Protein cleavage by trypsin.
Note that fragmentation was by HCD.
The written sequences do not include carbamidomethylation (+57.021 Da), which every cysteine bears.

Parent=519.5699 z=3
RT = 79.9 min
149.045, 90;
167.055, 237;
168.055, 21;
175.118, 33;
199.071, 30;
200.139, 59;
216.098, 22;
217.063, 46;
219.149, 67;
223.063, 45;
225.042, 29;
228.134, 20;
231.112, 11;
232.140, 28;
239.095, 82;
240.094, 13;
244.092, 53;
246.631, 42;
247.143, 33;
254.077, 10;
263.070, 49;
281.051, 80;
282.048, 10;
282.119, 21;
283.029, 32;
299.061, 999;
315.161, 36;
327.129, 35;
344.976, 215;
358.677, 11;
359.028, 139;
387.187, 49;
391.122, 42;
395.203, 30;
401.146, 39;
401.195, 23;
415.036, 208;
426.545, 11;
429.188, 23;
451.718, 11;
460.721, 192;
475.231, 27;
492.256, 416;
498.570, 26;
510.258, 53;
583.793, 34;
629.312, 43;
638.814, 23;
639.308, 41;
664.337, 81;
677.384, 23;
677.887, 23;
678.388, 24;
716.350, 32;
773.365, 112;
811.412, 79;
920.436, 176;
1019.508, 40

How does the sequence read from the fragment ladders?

Precursor m/z 519.5699, charge 3+, neutral mass 1555.688 Da.

y ions, from the C-terminus, starting at water plus a proton (19.018):
y1 175.118: +156.100 = R
y2 232.140: +57.022 = G
y3 395.203: +163.063 = Y
y4 492.256: +97.053 = P
y5 629.312: +137.056 = H
y6 716.350: +87.038 = S
y7 773.365: +57.015 = G
y8 920.436: +147.071 = F
y9 1019.508: +99.072 = V
From the last y ion to the whole peptide (MH+): 537.19 = an unread stretch

In the b series, reading runs from the N-terminus and begins at a proton (1.007):
b2 263.070: +262.063 = a mass that would fit D + M(+15.99), or M + M
b3 391.122: +128.052 = Q

Joining the ladders at b 391.122 and y 1019.508: 147.07 = F

Sequence with mass gaps: {262.063}QFVFGSHPYGR.

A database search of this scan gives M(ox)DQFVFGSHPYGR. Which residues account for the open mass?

Gap 262.063 -> M(ox)D (262.062)
The peptide's calculated mass is 1555.688 Da.

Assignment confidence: 99%
Assignments:
- 175.118: y1
- 199.071: b2-CH4SO
- 232.140: y2
- 246.631: y4^2
- 263.070: b2
- 282.119: internal GSH
- 315.161: y5^2
- 327.129: b3-CH4SO
- 358.677: y6^2
- 387.187: y7^2
- 391.122: b3
- 395.203: y3
- 429.188: internal FGSH
- 451.718: y8-H2O^2
- 460.721: y8^2
- 475.231: y4-NH3
- 492.256: y4
- 510.258: y9^2
- 583.793: y10^2
- 629.312: y5
- 638.814: y11-H2O^2
- 639.308: y11-NH3^2
- 716.350: y6
- 773.365: y7
- 920.436: y8
- 1019.508: y9